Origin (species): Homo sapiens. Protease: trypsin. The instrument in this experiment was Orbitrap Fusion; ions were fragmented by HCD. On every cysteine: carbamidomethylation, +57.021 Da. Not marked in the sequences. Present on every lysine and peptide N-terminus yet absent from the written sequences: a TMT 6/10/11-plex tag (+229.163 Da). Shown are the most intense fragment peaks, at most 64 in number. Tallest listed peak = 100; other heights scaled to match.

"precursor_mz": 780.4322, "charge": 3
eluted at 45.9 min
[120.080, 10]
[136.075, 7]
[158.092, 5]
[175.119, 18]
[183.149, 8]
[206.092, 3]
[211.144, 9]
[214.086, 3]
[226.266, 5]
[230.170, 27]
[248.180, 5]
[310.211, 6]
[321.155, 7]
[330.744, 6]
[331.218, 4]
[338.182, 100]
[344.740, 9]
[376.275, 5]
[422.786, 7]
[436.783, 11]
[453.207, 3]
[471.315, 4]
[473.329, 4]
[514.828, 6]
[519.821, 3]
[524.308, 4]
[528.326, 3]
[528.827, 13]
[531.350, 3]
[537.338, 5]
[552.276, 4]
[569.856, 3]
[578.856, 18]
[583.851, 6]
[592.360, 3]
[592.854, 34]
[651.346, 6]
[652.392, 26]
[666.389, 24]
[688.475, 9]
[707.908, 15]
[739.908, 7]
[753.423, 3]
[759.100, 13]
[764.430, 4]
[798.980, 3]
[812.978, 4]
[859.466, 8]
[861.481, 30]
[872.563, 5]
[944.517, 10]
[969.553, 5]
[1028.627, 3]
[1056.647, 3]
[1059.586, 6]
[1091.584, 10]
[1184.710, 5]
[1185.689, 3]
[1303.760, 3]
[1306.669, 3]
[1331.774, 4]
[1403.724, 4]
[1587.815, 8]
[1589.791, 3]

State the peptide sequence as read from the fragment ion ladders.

Precursor at m/z 780.4322 and 3+, hence neutral mass 2338.275 Da.

y ions, from the C-terminus, starting at water plus a proton (19.018):
y1 175.119: +156.101 = R
y2 338.182: +163.063 = Y
y3 453.207: +115.025 = D
y4 552.276: +99.069 = V
y5 651.346: +99.070 = V
y6 764.430: +113.084 = L/I
y7 861.481: +97.051 = P
What is left from the last y ion to MH+: 1477.80 = a stretch that the mass alone does not identify

b series, reading in from the N-terminus, initial value a proton (1.007):
b1 331.218: +330.211 = T with the terminal +229.16
b2 688.475: +357.257 = K(+229.16)
b4 872.563: +184.088 = a gap consistent with P + S
b6 1056.647: +184.084 = a gap consistent with P + S
b7 1184.710: +128.063 = Q
b8 1331.774: +147.064 = F

The complement of y 861.481 lies 147.03 from b 1331.774: M(+15.99)

Combined: TK<gap 184.088><gap 184.084>QFM[Oxidation]PLVVDYR. These steps give only the mass of each gap. L stands for leucine or isoleucine, which have the same mass.

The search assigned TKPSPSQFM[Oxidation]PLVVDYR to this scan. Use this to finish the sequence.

PS accounts for the 184.088 gap (calc. 184.085).
PS accounts for the 184.084 gap (calc. 184.085).
Whole peptide: calculated 2338.276 Da, measured 2338.275.

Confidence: high
Assigned peaks: imm(F) at 120.080, imm(Y) at 136.075, y1-NH3 at 158.092, y1 at 175.119, int. PL-CO at 183.149, int. PL at 211.144, intact tag at 230.170, int. PLV at 310.211, y2-NH3 at 321.155, b1 at 331.218, y2 at 338.182, b2 2+ at 344.740, b4 2+ at 436.783, y3 at 453.207, b6-H2O 2+ at 519.821, int. PLVVD at 524.308, b6 2+ at 528.827, y4 at 552.276, b7-H2O 2+ at 583.851, b7 2+ at 592.854, y5 at 651.346, b8 2+ at 666.389, b2 at 688.475, b9 2+ at 739.908, prec-CH4SO 3+ at 759.100, y6 at 764.430, y7 at 861.481, b4 at 872.563, y8-CH4SO at 944.517, b6 at 1056.647, y9-CH4SO at 1091.584, b7 at 1184.710, y11-CH4SO at 1306.669, b8 at 1331.774, y12-CH4SO at 1403.724, y14-CH4SO at 1587.815